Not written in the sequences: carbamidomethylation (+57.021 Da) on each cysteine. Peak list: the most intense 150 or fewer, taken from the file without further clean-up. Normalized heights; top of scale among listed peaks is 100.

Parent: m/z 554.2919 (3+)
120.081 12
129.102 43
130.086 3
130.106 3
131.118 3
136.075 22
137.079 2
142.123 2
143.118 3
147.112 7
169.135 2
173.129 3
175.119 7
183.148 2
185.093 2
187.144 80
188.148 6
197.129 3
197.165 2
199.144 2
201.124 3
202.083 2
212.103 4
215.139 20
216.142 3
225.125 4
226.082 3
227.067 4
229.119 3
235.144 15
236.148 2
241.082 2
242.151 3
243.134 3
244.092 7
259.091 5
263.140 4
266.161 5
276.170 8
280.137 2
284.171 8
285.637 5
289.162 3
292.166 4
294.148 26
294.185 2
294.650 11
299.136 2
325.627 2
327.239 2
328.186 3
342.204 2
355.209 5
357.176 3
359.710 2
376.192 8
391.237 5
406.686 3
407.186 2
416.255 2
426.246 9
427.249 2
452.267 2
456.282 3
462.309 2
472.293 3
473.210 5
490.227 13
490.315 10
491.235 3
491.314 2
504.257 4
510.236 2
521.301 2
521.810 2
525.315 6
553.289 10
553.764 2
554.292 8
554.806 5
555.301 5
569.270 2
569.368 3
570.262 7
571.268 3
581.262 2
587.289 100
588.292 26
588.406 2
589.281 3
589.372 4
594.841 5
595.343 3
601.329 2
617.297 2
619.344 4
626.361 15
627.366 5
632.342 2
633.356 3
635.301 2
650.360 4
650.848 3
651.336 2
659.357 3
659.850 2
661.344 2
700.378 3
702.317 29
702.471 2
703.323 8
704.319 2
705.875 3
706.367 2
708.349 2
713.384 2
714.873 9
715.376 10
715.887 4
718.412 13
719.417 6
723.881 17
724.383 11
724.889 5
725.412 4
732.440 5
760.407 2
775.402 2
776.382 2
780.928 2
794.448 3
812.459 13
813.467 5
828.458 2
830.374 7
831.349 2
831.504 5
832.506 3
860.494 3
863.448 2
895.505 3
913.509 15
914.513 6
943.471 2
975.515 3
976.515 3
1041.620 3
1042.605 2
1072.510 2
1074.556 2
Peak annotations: 136.075: imm Y, 137.079: imm Y 13C, 175.119: y1, 235.144: a2, 236.148: a2 13C, 263.140: b2, 285.637: y5-NH3^2, 289.162: y2, 294.148: y5^2, 294.650: y5^2 13C, 299.136: internal PNS, 327.239: internal KVV, 328.186: internal VVE, 342.204: internal VEL, 357.176: internal LQD, 359.710: b6^2, 376.192: y3, 391.237: b3, 406.686: y7-H2O^2, 407.186: y7-H2O^2 13C, 416.255: b7^2, 456.282: internal KVVE, 472.293: b4-H2O, 473.210: y4-NH3, 554.292: precursor^3, 569.270: y5-H2O, 570.262: y5-NH3, 571.268: y5-NH3 13C, 587.289: y5, 588.292: y5 13C, 589.372: b5, 702.317: y6, 703.323: y6 13C, 718.412: b6, 719.417: b6 13C, 830.374: y7, 831.504: b7, 832.506: b7 13C, 943.471: y8, 1072.510: y9
Plausible peptides: {"VYKVVELQDPNSNR": 0.99}
Chemical formula: C72H117N21O24
Calculated monoisotopic mass: 1659.8580 Da
Precursor error: -2.5 ppm
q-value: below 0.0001
Source protein: Alpha-2-macroglobulin (LOC127362918, A0A8P4G962)
Protein's organism: Dicentrarchus labrax
Order taken from the database: V1-Y2, P10-N11
Looks chimeric with: TLEEFKTSVTVAAHK, charge 3, m/z 554.30; its peaks: 147.112: y1, 215.139: b2, 284.171: y2, 355.209: y3, 426.246: y4, 525.315: y5, 626.361: y6, 812.459: y8, 913.509: y9

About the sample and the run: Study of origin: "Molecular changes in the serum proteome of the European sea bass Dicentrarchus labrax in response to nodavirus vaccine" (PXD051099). The sample comes from Dicentrarchus labrax. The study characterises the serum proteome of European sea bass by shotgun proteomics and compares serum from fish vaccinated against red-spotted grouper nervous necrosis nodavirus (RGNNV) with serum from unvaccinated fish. Sample conditions: material: blood serum. Protein cleavage by trypsin. Instrument | Orbitrap Exploris 480.